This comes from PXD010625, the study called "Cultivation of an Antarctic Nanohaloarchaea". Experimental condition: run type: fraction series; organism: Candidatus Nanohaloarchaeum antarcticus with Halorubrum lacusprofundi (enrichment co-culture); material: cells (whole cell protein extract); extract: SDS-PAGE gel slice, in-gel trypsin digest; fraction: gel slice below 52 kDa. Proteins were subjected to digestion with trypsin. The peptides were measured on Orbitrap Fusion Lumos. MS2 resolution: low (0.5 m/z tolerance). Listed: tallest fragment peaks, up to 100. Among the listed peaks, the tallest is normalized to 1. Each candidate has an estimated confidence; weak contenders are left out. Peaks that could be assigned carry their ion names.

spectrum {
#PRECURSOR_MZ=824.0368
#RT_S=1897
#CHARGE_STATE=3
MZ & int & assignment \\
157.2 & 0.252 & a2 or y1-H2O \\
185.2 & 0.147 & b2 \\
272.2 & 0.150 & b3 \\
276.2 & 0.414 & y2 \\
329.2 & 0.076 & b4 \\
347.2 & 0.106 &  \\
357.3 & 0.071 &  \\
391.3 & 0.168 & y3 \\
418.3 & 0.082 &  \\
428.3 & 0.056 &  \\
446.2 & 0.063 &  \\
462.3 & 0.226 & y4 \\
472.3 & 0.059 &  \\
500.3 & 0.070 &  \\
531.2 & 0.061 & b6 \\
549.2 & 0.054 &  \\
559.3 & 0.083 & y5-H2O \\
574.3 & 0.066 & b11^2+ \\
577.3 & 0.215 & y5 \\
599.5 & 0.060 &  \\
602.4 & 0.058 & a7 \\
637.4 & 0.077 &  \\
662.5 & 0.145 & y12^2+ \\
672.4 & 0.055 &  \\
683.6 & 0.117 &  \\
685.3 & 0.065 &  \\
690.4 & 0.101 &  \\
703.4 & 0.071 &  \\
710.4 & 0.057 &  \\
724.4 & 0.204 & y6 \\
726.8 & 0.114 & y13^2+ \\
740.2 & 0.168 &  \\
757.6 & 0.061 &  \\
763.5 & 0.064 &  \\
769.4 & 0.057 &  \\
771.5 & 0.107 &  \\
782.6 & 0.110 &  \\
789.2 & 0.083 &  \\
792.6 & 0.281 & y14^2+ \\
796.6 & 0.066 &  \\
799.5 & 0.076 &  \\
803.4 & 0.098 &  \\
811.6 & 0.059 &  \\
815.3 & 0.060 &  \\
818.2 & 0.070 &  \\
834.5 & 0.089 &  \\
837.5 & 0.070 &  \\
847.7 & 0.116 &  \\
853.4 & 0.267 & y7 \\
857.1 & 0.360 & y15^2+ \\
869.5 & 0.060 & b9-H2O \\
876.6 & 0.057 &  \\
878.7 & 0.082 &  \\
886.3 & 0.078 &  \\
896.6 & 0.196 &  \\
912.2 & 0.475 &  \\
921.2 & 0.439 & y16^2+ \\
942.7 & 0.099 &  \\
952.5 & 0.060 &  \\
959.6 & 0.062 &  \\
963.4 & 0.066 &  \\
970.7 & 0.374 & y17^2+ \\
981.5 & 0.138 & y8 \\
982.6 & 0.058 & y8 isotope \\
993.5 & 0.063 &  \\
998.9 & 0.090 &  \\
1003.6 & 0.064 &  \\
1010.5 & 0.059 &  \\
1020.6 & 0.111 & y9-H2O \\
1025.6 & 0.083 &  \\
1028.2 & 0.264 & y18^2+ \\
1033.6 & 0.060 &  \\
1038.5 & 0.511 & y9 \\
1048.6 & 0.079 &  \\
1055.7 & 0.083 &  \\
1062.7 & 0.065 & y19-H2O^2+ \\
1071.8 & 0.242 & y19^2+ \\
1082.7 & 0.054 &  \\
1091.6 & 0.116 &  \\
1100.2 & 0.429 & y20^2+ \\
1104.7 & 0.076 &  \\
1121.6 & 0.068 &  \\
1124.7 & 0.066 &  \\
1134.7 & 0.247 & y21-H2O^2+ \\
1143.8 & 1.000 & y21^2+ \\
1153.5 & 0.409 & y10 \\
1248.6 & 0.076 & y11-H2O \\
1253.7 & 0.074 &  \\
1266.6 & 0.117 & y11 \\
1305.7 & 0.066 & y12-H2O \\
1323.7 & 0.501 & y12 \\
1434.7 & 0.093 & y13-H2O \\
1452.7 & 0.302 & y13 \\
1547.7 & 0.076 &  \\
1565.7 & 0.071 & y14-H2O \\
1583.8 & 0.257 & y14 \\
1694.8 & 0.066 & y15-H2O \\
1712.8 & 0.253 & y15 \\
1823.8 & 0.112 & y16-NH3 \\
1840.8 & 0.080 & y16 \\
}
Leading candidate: ALSGSDVQEMEGLDGKEFDADTR (0.99)
Mods: none
Elemental formula: C101H160N28O42S
Mass error: -3.2 ppm
Intensity explained: 67%
Cleavages seen: 20 of 22
Stretches of unproven order: A1-L2, T22-R23